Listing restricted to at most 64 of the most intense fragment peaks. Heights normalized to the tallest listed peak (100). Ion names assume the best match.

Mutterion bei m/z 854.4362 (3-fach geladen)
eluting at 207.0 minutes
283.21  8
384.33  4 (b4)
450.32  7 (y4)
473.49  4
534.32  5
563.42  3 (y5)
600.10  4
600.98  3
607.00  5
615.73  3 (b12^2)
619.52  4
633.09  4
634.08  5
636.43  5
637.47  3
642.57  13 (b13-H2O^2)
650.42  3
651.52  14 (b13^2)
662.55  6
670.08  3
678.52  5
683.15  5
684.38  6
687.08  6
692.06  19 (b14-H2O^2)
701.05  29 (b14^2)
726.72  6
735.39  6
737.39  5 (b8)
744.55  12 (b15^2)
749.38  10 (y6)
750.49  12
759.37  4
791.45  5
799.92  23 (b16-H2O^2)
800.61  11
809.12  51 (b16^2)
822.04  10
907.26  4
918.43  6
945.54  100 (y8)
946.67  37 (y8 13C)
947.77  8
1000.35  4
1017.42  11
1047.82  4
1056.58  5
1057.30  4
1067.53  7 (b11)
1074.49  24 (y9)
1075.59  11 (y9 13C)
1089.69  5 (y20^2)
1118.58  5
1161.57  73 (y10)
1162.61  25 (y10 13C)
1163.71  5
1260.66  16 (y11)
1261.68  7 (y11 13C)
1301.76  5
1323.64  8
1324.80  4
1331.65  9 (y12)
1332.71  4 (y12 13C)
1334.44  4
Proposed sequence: TPGKPAGQQSDYAVSEPVWITMAK (prob. 0.90)
Mods: none
Molecular formula: C114H177N29O36S
Protein: Acrosomal protein KIAA1210 (KIAA1210, Q9ULL0)
Residues: 1560-1583
Protein's organism: Homo sapiens
Order not fixed by the main ion series: T1-K4, P5-Q8, Q9-D11, P17-V18, T21-K24

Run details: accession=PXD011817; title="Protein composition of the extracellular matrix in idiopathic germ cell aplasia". The sample originates from Homo sapiens. The study asks which changes in the testicular extracellular matrix accompany idiopathic germ cell aplasia in infertile men. Decellularized ECM from testis tissue of 10 men with idiopathic non-obstructive azoospermia, split into positive sperm retrieval versus germ cell aplasia, was profiled by label-free proteomics in technical triplicate. The sample: material: testis decellularized extracellular matrix; clinical group: idiopathic non-obstructive azoospermia; extract: urea/thiourea/CHAPS/Zwittergent solubilized ECM proteins, tryptic FASP digest. Enzymatic digestion was performed using trypsin. Instrument: LTQ Orbitrap. MS2 resolution: low (0.5 m/z tolerance).